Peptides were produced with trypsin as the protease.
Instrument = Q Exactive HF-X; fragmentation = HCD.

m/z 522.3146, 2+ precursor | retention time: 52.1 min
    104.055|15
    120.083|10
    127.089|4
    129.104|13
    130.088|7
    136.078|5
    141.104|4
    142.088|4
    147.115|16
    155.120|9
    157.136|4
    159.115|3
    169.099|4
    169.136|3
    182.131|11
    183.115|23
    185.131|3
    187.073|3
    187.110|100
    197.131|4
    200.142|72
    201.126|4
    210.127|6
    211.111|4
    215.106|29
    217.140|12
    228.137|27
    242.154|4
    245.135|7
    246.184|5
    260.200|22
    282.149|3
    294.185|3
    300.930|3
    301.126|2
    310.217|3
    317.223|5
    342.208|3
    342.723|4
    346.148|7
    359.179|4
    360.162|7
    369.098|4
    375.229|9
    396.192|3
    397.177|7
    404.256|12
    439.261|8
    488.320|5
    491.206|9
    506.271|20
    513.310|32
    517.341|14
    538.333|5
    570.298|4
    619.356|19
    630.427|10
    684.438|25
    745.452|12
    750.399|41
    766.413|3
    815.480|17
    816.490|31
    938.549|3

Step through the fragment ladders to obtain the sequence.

The 2+ precursor at m/z 522.3146 corresponds to a neutral mass of 1042.615 Da.

Start at 19.018 (water plus a proton) and follow the y series from the C-terminus:
y1 147.115: +128.097 = K
y2 260.200: +113.085 = L/I
y3 317.223: +57.023 = G
y4 404.256: +87.033 = S
y5 517.341: +113.085 = L/I
y6 630.427: +113.086 = L/I
y7 745.452: +115.025 = D
y8 816.490: +71.038 = A
Step from the last y ion to MH+: 227.13 = a gap that could be A + R, or L/I + N, or Q + V

Partial sequence: [227.13 Da]ADLLSGLK. I and L are not distinguished.

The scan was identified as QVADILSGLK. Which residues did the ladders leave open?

QV accounts for the 227.13 gap (calc. 227.127).
The whole peptide comes to 1042.602 Da, against 1042.615 measured.

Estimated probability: 99%
Annotation:
129.10	y1-H2O
130.09	y1-NH3
147.12	y1
200.14	a2
210.13	b2-H2O
211.11	b2-NH3
228.14	b2
260.20	y2
282.15	b3-NH3
317.22	y3
342.21	DIL internal
396.19	b4-H2O
397.18	b4-NH3
404.26	y4
513.31	p-H2O(2+)
517.34	y5
630.43	y6
745.45	y7
766.41	b8-H2O
816.49	y8